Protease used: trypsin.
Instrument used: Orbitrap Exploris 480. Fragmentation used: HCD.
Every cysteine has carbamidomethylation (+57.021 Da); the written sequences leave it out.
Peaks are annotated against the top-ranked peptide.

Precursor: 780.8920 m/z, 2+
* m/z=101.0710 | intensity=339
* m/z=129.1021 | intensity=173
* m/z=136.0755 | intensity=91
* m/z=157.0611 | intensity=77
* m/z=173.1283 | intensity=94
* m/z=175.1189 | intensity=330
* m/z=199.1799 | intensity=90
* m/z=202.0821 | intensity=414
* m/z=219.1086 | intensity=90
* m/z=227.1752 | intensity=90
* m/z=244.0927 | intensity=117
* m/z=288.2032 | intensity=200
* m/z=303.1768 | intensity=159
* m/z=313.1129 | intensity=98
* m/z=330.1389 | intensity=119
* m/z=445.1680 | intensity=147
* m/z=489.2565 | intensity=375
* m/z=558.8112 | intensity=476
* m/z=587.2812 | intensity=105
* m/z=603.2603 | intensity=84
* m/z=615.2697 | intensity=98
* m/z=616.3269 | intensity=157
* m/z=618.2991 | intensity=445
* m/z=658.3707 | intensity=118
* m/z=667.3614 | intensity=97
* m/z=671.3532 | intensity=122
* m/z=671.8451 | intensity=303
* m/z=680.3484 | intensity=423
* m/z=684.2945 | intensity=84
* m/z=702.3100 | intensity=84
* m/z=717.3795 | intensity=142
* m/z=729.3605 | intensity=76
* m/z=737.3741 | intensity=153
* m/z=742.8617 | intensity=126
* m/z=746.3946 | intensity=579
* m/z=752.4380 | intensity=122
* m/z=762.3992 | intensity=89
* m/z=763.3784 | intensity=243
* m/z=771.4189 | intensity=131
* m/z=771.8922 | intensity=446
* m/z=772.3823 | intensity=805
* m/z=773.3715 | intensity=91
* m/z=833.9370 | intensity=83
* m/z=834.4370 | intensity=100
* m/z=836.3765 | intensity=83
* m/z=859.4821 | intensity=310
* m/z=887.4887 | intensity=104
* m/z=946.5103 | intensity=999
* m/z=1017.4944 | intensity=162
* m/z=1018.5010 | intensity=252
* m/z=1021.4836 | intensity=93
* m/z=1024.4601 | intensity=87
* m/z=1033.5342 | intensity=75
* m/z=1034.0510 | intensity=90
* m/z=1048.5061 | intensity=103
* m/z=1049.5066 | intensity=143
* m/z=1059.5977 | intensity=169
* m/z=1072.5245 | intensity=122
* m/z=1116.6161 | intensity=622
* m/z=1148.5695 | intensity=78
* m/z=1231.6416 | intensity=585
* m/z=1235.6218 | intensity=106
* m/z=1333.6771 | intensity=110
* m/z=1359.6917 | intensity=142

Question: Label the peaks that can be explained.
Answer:
y1	175.1189
y2	303.1768
y3	489.2565
y4	618.2991
y5	746.3946
y6	859.4821
y7	946.5103
y8	1059.5977
y9	1116.6161
y9(2+)	558.8112
y10	1231.6416
y10(2+)	616.3269
y11	1359.6917
y11(2+)	680.3484
y12(2+)	737.3741
b2	202.0821
b3	330.1389
b4	445.1680
b6	615.2697
b7	702.3100
b10	1072.5245
y5-17	729.3605
y11-18(2+)	671.3532
y11-17(2+)	671.8451
b3-17	313.1129
b7-18	684.2945
a6	587.2812
precursor-18(2+)	771.8922
precursor-17(2+)	772.3823
internal QN(+0.98)	244.0927
imm(Q)	101.0710

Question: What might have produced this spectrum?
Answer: SNQN(+0.98)GLSIKEWQR
Est. probability: 99%

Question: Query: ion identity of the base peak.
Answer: m/z 946.5103 is due to y7, that is, the last 7 residues (SIKEWQR), charge 1+.

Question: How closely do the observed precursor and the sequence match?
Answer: Taking 780.8919 as the calculated m/z, the error equals +0.1 ppm.

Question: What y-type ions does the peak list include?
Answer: y1, y2, y3, y4, y5, y6, y7, y8, y9, y10, y11 and y12.